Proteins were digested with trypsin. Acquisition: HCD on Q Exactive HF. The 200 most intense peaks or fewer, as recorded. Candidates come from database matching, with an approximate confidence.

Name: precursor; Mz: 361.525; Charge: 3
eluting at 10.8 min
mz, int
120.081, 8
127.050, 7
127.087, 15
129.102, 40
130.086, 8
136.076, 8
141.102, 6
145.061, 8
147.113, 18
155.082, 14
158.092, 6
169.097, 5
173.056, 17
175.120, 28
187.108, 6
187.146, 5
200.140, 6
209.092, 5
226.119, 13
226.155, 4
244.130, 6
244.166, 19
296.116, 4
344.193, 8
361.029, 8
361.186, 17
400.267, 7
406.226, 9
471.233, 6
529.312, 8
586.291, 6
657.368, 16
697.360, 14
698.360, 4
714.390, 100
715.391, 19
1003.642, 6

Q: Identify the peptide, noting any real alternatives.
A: DGVPGQERPK
Posterior probability: 99%

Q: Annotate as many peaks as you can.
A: 127.09 is int(PG-CO); 129.10 is y1-H2O; 130.09 is y1-NH3; 145.06 is a2; 147.11 is y1; 155.08 is int(PG); 173.06 is b2; 226.16 is y2-H2O; 244.13 is a3; 244.17 is y2; 400.27 is y3; 406.23 is y7 2+; 471.23 is int(GQER); 529.31 is y4; 657.37 is y5; 697.36 is y6-NH3; 698.36 is y6-NH3 isotope; 714.39 is y6; 715.39 is y6 isotope

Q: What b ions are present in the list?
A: b2.